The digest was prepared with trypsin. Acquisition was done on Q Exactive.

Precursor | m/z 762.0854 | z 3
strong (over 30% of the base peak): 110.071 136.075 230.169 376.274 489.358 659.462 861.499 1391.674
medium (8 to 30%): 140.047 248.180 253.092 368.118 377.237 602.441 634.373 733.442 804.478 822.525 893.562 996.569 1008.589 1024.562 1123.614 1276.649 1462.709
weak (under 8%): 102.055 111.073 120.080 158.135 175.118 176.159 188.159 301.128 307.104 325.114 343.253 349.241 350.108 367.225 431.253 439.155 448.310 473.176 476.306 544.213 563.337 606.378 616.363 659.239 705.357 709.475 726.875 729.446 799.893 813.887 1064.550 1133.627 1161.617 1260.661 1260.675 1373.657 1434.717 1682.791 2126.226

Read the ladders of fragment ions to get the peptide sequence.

The precursor ion at m/z 762.0854 carries charge 3+, so its neutral mass is 2283.234 Da.

y series, read from the C-terminus, beginning at water plus a proton (19.018):
y1 376.274: +357.256 = K(+229.16)
y2 489.358: +113.084 = L/I
y3 602.441: +113.083 = L/I
y4 659.462: +57.021 = G
y5 822.525: +163.063 = Y
y6 893.562: +71.037 = A
y7 1008.589: +115.027 = D
y8 1123.614: +115.025 = D
y9 1260.675: +137.061 = H
Whole peptide (MH+) minus the last y ion: 1023.57 = an open gap

b ions, from the N-terminus, starting at a proton (1.007):
b1 377.237: +376.230 = F with the terminal +229.16
b2 476.306: +99.069 = V
b3 563.337: +87.031 = S
b4 634.373: +71.036 = A
b5 733.442: +99.069 = V
b6 804.478: +71.036 = A
b7 861.499: +57.021 = G
b8 1024.562: +163.063 = Y
b9 1161.617: +137.055 = H
b10 1276.649: +115.032 = D
b11 1391.674: +115.025 = D
b12 1462.709: +71.035 = A
b14 1682.791: +220.082 = maybe G + Y; order not shown
What is left from the last b ion to MH+ less water: 583.44 = an open gap

Answer: the peptide is [TMT6plex]-FVSAVAGYHDDAYGILK[TMT6plex], with calculated mass 2283.231 Da. Telling L from I takes more than these masses.

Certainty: secure, 99%
What each peak is: 376.274 [y1] | 489.358 [y2] | 602.441 [y3] | 659.462 [y4] | 822.525 [y5] | 893.562 [y6] | 1008.589 [y7] | 1123.614 [y8] | 1260.675 [y9] | 377.237 [b1] | 476.306 [b2] | 563.337 [b3] | 634.373 [b4] | 733.442 [b5] | 804.478 [b6] | 861.499 [b7] | 1024.562 [b8] | 1161.617 [b9] | 1276.649 [b10] | 1391.674 [b11] | 1462.709 [b12] | 1682.791 [b14] | 616.363 [b4-H2O] | 1373.657 [b11-H2O] | 349.241 [a1] | 448.310 [a2] | 606.378 [a4] | 996.569 [a8] | 1133.627 [a9] | 1434.717 [a12] | 253.092 [int HD] | 301.128 [int YH] | 368.118 [int HDD] | 439.155 [int HDDA] | 473.176 [int GYHD] | 110.071 [H immonium] | 120.080 [F immonium] | 136.075 [Y immonium] | 230.169 [tag ion] | 111.073 [H immonium iso1]